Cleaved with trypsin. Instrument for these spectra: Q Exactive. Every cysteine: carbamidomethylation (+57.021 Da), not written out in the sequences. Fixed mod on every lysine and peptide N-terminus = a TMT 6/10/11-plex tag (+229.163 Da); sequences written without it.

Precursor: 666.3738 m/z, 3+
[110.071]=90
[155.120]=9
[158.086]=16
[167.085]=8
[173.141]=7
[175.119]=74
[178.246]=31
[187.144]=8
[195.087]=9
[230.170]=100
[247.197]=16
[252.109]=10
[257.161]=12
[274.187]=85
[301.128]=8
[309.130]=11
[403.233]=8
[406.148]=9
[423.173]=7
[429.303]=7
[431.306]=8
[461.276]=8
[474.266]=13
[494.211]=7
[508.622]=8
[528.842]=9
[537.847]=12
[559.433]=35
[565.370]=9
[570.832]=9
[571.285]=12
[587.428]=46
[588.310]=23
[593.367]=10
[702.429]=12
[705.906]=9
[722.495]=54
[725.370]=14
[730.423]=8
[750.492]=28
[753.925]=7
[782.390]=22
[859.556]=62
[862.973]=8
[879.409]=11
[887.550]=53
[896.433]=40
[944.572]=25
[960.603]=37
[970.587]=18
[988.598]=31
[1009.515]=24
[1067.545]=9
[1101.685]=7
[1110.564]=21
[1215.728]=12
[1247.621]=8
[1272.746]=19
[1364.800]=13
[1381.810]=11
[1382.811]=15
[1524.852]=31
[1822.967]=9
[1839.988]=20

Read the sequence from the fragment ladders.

Given a precursor m/z of 666.3738 and a charge of 3+, the neutral mass equals 1996.100 Da.

Start at 19.018 (water plus a proton) and follow the y series from the C-terminus:
y1 175.119: +156.101 = R
y2 274.187: +99.068 = V
y3 403.233: +129.046 = E
y4 474.266: +71.033 = A
y5 588.310: +114.044 = N
y6 725.370: +137.060 = H
y7 782.390: +57.020 = G
y8 896.433: +114.043 = N
y9 1009.515: +113.082 = L/I
y10 1110.564: +101.049 = T
y11 1247.621: +137.057 = H
From the last y ion to the whole peptide (MH+): 749.49 = a gap, perhaps K(+229.16) + Y, after taking off the terminal +229.16

b series, read from the N-terminus, beginning at a proton (1.007):
b1 587.428: +586.421 = K(+229.16) with the terminal +229.16
b2 750.492: +163.064 = Y
b3 887.550: +137.058 = H
b4 988.598: +101.048 = T
b5 1101.685: +113.087 = L/I
b6 1215.728: +114.043 = N
b7 1272.746: +57.018 = G

The matching peptide is KYHTINGHNAEVR; 1996.101 Da is its calculated mass. The mass differences alone cannot distinguish L from I.

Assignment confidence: firm, 99%
Annotation:
- 175.12: y1
- 274.19: y2
- 403.23: y3
- 474.27: y4
- 588.31: y5
- 725.37: y6
- 782.39: y7
- 896.43: y8
- 1009.52: y9
- 1110.56: y10
- 1247.62: y11
- 587.43: b1
- 750.49: b2
- 887.55: b3
- 988.60: b4
- 1101.69: b5
- 1215.73: b6
- 1272.75: b7
- 257.16: y2-NH3
- 571.29: y5-NH3
- 879.41: y8-NH3
- 970.59: b4-H2O
- 559.43: a1
- 722.50: a2
- 859.56: a3
- 960.60: a4
- 195.09: internal GH
- 252.11: internal HN
- 301.13: internal YH
- 309.13: internal NGH
- 423.17: internal NGHN
- 110.07: imm H
- 230.17: whole tag